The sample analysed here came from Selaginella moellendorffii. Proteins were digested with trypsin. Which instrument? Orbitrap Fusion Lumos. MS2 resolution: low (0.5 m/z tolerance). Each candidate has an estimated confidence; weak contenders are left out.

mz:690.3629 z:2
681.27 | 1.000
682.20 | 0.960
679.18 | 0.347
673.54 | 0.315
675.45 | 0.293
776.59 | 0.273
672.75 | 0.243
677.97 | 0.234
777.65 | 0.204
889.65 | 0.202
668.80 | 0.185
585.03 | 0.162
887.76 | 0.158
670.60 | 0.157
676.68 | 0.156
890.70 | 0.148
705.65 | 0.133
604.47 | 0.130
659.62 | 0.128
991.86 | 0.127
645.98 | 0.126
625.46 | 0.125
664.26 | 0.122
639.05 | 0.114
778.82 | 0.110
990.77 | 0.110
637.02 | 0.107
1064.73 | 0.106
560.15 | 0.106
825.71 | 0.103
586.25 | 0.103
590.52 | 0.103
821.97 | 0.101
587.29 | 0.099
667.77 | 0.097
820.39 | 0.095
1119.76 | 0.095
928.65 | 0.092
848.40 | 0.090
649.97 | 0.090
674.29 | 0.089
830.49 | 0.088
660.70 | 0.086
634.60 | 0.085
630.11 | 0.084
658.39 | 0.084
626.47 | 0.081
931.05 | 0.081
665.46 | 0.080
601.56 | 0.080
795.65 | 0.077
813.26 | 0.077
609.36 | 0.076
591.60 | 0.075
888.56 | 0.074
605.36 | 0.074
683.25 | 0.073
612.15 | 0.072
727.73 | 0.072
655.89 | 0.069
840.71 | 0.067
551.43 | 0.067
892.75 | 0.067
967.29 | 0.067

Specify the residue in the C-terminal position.
Lysine [K].

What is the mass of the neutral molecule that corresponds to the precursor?
The calculation (m/z − 1.00728) × 2 returns 1378.711 Da.

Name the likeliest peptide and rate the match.
FNQTLADLSATAK
Conf.: very strong
Other candidates: none in contention

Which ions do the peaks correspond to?
- p-H2O^2, 681.27
- b6, 675.45
- y8, 776.59
- y9, 889.65
- y9 isotope, 890.70
- y7, 705.65
- b5, 604.47
- y10 or b9, 990.77
- y11^2, 560.15
- y6, 590.52
- b6-NH3, 658.39

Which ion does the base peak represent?
Peak m/z 681.27 -> p-H2O^2: the whole peptide after loss of water.

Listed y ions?
y6, y7, y8, y9 and y11.

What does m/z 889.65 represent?
Assignment for m/z 889.65: y9, i.e. the last 9 residues (LADLSATAK), charge 1+.